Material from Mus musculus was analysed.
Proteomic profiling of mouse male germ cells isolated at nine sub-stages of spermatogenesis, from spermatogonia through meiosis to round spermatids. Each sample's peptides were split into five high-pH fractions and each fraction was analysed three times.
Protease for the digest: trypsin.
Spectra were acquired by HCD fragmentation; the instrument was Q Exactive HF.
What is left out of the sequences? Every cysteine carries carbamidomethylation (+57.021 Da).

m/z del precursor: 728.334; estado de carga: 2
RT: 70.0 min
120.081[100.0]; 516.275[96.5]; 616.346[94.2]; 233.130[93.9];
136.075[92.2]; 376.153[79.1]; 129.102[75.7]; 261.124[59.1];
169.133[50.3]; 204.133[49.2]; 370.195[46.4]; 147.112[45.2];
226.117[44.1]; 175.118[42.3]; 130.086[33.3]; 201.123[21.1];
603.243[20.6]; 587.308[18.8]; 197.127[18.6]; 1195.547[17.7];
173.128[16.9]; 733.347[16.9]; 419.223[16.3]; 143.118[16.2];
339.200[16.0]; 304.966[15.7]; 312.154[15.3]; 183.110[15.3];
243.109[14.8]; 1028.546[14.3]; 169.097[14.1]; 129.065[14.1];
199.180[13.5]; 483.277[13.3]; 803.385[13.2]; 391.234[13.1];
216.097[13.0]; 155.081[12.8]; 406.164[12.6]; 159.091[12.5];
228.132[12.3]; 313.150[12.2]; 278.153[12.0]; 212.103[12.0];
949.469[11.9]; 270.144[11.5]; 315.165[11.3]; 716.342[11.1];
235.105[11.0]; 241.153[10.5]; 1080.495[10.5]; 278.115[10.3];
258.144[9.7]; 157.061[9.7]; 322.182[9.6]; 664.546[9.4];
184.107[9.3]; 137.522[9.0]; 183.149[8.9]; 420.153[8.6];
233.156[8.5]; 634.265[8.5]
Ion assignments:
  147.112 y1 +K
  278.153 y2 +M
  391.234 y3 +I
  616.346 y5 +PQ
  949.469 y8 +GFE
  1195.547 y10 +DM
  261.124 b2 +M(ox)L
  376.153 b3 +D
  129.102 y1-H2O
  130.086 y1-NH3
  197.127 b2-CH4SO
  312.154 b3-CH4SO
  233.130 a2
  339.200 int PQI
  120.081 F immonium
Matches:
- M(ox)LDMGFEPQIMK [99%]
Modifications: oxidation on M1
Formula: C63H102N14O19S3
Monoisotopic mass: 1454.6608 Da
Matched intensity: 42%
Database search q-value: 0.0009
Precursor neutral mass: 1454.653 Da